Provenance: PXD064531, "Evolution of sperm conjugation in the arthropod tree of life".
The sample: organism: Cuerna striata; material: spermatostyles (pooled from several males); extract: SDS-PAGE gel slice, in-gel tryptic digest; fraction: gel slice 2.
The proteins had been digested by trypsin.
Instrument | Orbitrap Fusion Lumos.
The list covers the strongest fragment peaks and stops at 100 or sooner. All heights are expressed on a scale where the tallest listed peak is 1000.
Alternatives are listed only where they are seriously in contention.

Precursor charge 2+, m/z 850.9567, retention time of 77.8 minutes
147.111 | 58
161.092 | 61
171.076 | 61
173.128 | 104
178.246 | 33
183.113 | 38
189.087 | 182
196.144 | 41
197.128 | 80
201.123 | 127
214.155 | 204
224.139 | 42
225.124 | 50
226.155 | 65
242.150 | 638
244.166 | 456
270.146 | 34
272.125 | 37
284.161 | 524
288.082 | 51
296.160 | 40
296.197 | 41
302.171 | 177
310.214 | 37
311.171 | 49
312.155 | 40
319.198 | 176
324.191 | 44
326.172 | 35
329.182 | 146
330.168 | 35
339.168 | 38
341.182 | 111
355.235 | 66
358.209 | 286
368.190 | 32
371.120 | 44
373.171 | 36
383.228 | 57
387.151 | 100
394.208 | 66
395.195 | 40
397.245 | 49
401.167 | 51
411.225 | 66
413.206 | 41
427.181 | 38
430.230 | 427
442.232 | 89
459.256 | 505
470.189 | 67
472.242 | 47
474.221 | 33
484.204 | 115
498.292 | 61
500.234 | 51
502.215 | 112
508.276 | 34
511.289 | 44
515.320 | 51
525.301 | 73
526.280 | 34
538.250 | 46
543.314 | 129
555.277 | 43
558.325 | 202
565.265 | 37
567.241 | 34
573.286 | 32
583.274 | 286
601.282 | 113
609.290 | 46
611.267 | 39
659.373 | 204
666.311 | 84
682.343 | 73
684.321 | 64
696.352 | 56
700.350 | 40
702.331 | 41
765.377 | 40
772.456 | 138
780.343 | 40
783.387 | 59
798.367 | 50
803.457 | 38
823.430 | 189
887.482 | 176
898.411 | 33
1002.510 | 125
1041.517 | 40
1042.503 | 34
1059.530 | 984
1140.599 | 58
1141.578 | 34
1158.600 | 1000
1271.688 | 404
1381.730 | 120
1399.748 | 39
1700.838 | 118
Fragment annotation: {"147.111": "y1 +K", "244.166": "y2 +P", "358.209": "y3 +N", "459.256": "y4 +T", "558.325": "y5 +V", "659.373": "y6 +T", "772.456": "y7 +L", "887.482": "y8 +D", "1002.510": "y9 +D", "1059.530": "y10 +G", "1158.600": "y11 +V", "543.314": "b5", "226.155": "y2-H2O", "341.182": "y3-NH3", "442.232": "y4-NH3", "1041.517": "y10-H2O", "1042.503": "y10-NH3", "1140.599": "y11-H2O", "1141.578": "y11-NH3", "525.301": "b5-H2O", "515.320": "a5", "272.125": "int VGD", "284.161": "int TVT-H2O", "288.082": "int GDD", "302.171": "int TVT", "312.155": "int DLT-H2O", "330.168": "int DLT", "387.151": "int VGDD", "401.167": "int GDDL"}
Best candidate: TTIQVVGDDLTVTNPK, probability 0.99
PTMs: none
Explained intensity: 49%
Source protein: Enolase (g.17105, A0A1B6GJX3)
Protein positions: 324-339
Observed mass: 1699.899 Da
Specificity: one end was not made by the enzyme
Order not shown by the fragments: T1-V5